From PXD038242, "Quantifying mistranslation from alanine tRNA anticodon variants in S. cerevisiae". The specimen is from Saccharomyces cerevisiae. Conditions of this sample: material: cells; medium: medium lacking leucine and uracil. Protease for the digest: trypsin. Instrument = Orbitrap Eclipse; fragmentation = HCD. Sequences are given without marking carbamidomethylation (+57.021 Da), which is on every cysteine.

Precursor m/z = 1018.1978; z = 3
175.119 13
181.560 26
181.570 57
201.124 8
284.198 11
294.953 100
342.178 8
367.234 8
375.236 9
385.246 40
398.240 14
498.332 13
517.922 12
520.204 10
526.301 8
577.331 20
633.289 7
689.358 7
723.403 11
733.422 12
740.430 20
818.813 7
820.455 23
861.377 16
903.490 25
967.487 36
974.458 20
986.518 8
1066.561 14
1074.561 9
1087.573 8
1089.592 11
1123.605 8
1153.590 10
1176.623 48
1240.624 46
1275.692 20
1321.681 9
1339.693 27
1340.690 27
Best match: TLK(+42.01)LNQPSYGDLNNLVSSVM(+15.99)SGVTTSLR
Confidence in the match: 95%
Modifications: acetylation on K3 and oxidation on M20
Error: +5.5 ppm
Matched intensity: 66%
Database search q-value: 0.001
Source protein: Tubulin beta chain (TUB2, P02557)
Residues: 214-241
Organism: Saccharomyces cerevisiae
Precursor neutral mass: 3051.572 Da
Stretches of unproven order: T1-K3, N5-Q6, P7-Y9, G10-L15, G22-V23, S26-L27
Identified fragments: [(175.119, "y1"), (201.124, "int VT"), (284.198, "int LK(+42.01)"), (342.178, "int LNN"), (367.234, "b3-H2O"), (375.236, "y3"), (385.246, "b3"), (398.240, "int K(+42.01)LN"), (498.332, "b4"), (520.204, "int PSYGD"), (526.301, "int K(+42.01)LNQ"), (577.331, "y5"), (633.289, "int PSYGDL"), (723.403, "b6-NH3"), (733.422, "y7"), (740.430, "b6"), (820.455, "y8"), (903.490, "y9-CH4SO"), (967.487, "y9"), (1066.561, "y10"), (1087.573, "b9"), (1089.592, "y11-CH4SO"), (1153.590, "y11"), (1176.623, "y12-CH4SO"), (1240.624, "y12"), (1275.692, "y13-CH4SO"), (1321.681, "y13-H2O"), (1339.693, "y13"), (1340.690, "y13 13C")]